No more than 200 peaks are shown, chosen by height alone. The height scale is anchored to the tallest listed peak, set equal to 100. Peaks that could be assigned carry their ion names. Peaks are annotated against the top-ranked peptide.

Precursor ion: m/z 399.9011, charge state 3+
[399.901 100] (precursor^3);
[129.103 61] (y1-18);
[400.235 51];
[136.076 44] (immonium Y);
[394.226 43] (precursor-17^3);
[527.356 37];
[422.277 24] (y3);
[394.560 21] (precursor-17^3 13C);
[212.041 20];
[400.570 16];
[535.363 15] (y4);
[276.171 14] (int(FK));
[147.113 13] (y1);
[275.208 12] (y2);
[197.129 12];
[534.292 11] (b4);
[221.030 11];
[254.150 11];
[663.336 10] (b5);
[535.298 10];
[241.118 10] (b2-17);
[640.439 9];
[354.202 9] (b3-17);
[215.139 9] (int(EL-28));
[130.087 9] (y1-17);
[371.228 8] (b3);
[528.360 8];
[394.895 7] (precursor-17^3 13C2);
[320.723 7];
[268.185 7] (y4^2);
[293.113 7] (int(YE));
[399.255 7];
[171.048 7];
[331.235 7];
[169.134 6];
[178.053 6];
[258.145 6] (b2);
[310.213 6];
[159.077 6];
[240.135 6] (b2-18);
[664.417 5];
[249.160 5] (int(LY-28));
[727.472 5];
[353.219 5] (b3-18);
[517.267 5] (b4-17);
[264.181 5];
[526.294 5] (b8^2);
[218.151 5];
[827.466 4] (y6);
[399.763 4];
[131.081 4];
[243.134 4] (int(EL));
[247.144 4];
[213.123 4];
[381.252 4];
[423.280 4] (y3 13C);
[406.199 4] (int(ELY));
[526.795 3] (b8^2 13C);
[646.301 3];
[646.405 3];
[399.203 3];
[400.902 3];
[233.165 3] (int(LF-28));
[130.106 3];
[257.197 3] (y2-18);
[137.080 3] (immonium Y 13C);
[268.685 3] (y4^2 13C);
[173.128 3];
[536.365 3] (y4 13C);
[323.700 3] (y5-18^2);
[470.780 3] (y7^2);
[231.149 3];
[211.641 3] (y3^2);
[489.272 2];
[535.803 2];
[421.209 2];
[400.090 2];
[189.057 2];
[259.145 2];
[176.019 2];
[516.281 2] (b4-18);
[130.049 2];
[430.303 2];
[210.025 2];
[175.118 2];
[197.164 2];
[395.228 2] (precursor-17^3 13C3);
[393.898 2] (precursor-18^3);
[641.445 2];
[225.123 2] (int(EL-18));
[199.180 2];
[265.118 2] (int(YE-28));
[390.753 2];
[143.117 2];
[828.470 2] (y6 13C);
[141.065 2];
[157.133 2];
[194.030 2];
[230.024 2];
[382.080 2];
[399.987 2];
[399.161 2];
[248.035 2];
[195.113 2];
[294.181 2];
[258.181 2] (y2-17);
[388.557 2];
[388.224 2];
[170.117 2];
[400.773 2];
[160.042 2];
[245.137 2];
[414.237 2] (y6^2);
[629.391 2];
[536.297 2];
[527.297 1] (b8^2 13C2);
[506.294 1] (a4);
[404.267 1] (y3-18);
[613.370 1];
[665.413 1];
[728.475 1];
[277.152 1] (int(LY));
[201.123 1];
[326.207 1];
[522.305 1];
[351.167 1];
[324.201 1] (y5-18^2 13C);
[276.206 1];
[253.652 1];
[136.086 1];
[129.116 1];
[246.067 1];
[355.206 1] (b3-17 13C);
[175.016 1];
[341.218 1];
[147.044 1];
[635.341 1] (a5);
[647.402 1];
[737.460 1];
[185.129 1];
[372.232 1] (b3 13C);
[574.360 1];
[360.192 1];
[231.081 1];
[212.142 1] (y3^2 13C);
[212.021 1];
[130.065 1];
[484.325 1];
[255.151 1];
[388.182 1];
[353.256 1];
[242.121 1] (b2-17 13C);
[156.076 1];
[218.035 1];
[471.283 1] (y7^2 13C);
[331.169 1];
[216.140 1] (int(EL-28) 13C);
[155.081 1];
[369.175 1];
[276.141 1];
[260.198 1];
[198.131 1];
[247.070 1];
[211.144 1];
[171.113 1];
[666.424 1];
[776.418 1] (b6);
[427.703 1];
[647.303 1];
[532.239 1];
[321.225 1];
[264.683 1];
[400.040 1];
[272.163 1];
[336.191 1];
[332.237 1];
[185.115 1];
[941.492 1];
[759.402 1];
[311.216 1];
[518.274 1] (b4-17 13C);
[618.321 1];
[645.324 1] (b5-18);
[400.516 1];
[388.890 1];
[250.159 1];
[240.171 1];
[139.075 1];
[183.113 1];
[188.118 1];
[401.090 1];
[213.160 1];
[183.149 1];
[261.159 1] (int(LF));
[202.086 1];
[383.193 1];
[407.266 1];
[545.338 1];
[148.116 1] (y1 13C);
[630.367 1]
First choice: KELYELFKK
Reliability: very strong, 99%
Monoisotopic mass: 1196.6805 Da
Share of listed intensity explained: 57%
Taxon: Dictyostelium discoideum

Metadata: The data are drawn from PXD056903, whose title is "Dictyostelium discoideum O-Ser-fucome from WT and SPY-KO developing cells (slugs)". Species of origin: Dictyostelium discoideum. The protein sample was treated with trypsin for digestion. Measured on Q Exactive Plus (HCD).